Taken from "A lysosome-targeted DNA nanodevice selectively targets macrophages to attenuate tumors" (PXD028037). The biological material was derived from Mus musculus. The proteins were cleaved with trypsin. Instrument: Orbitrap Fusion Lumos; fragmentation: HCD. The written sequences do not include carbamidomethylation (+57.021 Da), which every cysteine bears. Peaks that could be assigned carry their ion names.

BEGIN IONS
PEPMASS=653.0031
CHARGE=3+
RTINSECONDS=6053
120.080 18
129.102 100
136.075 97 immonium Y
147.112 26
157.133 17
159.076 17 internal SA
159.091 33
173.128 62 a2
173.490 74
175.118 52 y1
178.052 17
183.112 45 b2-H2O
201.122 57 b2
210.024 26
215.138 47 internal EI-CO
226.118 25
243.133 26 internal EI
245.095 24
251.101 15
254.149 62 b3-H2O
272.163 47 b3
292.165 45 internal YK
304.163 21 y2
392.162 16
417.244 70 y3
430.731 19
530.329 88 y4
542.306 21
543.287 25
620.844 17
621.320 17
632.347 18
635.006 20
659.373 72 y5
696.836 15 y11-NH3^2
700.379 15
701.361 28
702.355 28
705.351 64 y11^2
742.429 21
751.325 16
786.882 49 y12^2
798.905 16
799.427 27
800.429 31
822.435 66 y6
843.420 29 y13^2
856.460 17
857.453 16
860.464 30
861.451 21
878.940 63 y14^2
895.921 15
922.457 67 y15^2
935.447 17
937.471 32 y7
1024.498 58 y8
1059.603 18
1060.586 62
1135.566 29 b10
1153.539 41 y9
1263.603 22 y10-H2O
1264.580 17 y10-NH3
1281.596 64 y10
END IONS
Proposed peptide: LSALYKQESDYEILER 99%
Formula: C87H137N21O30
Theoretical neutral mass: 1955.9840 Da
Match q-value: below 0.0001
Protein: Isoleucine--tRNA ligase, cytoplasmic (Iars1, Q8BU30)
Position in protein: 263-278
Order not shown by the fragments: none